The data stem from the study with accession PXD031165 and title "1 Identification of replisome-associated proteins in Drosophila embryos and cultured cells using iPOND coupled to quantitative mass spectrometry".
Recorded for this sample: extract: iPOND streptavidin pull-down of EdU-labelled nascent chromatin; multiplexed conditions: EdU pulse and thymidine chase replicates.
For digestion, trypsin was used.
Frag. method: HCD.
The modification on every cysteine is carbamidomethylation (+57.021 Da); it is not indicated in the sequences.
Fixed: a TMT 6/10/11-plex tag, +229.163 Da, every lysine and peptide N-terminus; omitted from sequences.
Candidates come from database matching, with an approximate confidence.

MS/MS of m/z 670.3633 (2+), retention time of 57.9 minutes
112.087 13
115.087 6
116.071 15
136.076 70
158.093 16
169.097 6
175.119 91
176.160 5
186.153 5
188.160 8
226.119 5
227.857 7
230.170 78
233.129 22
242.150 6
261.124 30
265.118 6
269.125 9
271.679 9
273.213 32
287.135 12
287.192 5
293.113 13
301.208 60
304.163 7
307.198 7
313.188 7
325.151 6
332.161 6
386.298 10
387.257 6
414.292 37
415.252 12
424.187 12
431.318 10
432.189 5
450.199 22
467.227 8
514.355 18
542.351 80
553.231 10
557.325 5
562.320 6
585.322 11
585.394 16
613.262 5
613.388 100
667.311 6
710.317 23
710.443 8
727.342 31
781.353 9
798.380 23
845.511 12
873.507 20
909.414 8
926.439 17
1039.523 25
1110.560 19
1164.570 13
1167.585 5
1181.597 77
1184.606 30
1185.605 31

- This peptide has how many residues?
  It contains 9 residues.

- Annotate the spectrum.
  175.119 → y1
304.163 → y2
467.227 → y3
727.342 → y5
798.380 → y6
926.439 → y7
1039.523 → y8
301.208 → b1
414.292 → b2
542.351 → b3
613.388 → b4
710.443 → b5
873.507 → b6
158.093 → y1-NH3
287.135 → y2-NH3
450.199 → y3-NH3
613.262 → y4-NH3
710.317 → y5-NH3
781.353 → y6-NH3
909.414 → y7-NH3
273.213 → a1
386.298 → a2
514.355 → a3
585.394 → a4
845.511 → a6
169.097 → int. AP
233.129 → int. PY-CO
242.150 → int. LQ
261.124 → int. PY
265.118 → int. YE-CO
293.113 → int. YE
313.188 → int. LQA
332.161 → int. APY
424.187 → int. PYY
553.231 → int. PYYE
112.087 → Imm-R-NH3
136.076 → Imm-Y
230.170 → whole tag

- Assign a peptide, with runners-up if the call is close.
    ALQAPYYER: 99%

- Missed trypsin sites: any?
  Count: 0.

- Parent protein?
  SD17025p (Dmel\CG7632, Q9VP50), residues 272 to 280.

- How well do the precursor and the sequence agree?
  Compared with the calculated m/z (670.3640), the error amounts to -1.1 ppm.